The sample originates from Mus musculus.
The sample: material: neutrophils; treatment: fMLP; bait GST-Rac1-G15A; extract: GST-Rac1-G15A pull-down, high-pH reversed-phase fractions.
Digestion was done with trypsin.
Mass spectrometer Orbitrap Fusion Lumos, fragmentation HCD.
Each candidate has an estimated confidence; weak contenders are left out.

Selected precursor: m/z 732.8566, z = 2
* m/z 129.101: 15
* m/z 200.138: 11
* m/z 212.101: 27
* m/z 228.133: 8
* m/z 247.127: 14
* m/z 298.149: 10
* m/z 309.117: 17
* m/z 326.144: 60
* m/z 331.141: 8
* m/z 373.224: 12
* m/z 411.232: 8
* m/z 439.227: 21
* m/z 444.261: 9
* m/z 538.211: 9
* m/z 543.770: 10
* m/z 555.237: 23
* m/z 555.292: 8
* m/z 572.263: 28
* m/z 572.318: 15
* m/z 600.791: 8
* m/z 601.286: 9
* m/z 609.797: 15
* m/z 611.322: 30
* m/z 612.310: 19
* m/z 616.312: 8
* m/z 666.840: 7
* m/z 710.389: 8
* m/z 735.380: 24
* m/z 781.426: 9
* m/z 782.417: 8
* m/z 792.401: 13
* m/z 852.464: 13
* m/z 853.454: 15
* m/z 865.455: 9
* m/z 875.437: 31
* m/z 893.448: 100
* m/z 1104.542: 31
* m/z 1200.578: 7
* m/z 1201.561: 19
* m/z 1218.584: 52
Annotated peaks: y2 +ID (247.127) | y5 +PNN (572.263) | b3 +KLM (373.224) | b4 +A (444.261) | b5 +Q (572.318) | b6 +Y (735.380) | b7 +G (792.401) | b8 +T (893.448) | b10 +PN (1104.542) | b11 +N (1218.584) | b11++ (609.797) | y5-NH3 (555.237) | b5-NH3 (555.292) | b8-H2O (875.437) | b10-H2O++ (543.770) | b11-H2O (1200.578) | b11-NH3 (1201.561) | b11-H2O++ (600.791) | b11-NH3++ (601.286) | a8 (865.455) | internal-NI-CO (200.138) | internal-PN (212.101) | internal-NI (228.133) | internal-PNN (326.144) | internal-MAQ (331.141) | internal-PNNI (439.227)
Assignment: KLMAQYGTPNNID, probability 0.99
Elemental formula: C63H101N17O21S
Theoretical neutral mass: 1463.7079 Da
Share of listed intensity explained: 76%
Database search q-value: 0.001
Source protein: Myeloperoxidase (Mpo, P11247)
Protein positions: 603-615
Neutral mass: 1463.699 Da
Order taken from the database: K1-M3, P9-N10, I12-D13